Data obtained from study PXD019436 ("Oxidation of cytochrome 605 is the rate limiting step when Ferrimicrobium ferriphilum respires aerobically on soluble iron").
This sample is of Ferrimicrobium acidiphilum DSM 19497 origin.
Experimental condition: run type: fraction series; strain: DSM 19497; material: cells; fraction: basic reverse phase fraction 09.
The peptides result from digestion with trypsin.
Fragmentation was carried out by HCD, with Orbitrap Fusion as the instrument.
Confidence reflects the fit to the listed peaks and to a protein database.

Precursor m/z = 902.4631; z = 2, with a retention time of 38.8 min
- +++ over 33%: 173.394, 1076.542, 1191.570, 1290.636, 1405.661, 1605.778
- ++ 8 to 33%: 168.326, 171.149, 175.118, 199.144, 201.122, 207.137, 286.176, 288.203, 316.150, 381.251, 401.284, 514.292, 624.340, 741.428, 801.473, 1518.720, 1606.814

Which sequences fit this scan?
{"VVSIDVDC(+57.02)DADTLLLR": 0.99}

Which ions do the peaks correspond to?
[(1191.570, "y10"), (1405.661, "y12"), (1605.778, "y14"), (1076.542, "y9"), (1290.636, "y11"), (514.292, "b5"), (286.176, "b3"), (199.144, "b2"), (401.284, "y3"), (316.150, "internal-SID"), (171.149, "a2"), (381.251, "b4-18"), (801.473, "y7"), (288.203, "y2"), (201.122, "internal-SI"), (175.118, "y1")]